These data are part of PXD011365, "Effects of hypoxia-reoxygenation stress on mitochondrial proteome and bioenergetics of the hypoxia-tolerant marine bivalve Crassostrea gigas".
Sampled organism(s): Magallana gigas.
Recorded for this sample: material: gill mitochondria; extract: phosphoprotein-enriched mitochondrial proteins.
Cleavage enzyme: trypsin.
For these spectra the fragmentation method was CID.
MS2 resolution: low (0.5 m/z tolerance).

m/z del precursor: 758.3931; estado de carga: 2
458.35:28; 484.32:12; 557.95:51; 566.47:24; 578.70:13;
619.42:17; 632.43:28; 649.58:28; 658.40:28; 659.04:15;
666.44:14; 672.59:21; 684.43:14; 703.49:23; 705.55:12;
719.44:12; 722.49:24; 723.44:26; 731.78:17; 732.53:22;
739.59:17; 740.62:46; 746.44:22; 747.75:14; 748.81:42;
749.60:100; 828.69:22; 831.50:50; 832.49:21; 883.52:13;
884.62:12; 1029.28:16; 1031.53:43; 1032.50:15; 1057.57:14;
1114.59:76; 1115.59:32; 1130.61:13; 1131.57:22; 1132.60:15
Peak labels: 557.95 [y10^2]; 619.42 [y5]; 658.40 [y13^2]; 732.53 [y6]; 749.60 [precursor-18^2]; 831.50 [y7]; 832.49 [y7 M+1]; 1114.59 [y10]; 1115.59 [y10 M+1]
Top candidate: SIGGSPGEVIC(pam)QVAK [35%]